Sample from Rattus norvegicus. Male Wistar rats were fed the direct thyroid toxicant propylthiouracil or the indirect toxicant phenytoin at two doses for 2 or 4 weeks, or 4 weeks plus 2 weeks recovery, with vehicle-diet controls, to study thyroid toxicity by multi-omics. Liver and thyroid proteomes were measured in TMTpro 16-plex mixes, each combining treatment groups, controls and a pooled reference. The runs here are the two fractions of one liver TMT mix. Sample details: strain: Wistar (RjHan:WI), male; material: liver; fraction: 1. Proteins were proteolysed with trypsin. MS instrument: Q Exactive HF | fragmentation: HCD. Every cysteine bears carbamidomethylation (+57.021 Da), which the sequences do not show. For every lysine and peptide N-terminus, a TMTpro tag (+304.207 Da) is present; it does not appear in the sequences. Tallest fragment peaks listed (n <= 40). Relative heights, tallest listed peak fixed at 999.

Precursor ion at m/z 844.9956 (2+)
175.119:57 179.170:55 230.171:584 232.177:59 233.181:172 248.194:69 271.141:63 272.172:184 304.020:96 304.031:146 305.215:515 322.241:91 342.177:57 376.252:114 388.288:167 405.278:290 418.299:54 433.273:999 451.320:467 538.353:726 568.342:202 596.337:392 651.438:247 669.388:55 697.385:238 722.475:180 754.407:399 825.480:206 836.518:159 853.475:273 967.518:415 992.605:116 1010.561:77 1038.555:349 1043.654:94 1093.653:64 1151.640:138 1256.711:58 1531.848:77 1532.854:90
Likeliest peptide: QYTGVNAISK (99%)
PTMs: only the fixed ones
Elemental formula: C63[13C]14H127N15[15N]4O22
Mass error: +0.7 ppm
Share of listed intensity explained: 76%
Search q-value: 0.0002
Protein: Actin-related protein 3 (Actr3, Q4V7C7)
Protein positions: 255-264
Protein's organism: Rattus norvegicus
Stretches of unproven order: none
Fragment annotation: 433.273 is b1; 538.353 is y2; 305.215 is cleaved tag; 451.320 is y1; 967.518 is b6; 754.407 is b4; 596.337 is b2; 1038.555 is b7; 405.278 is a1; 853.475 is b5; 651.438 is y3; 697.385 is b3; 825.480 is a5; 568.342 is a2; 722.475 is y4; 836.518 is y5; 1151.640 is b8; 992.605 is y7; 1010.561 is a7; 1093.653 is y8; 271.141 is internal-GVN; 1256.711 is y9; 342.177 is internal-GVNA; 669.388 is a3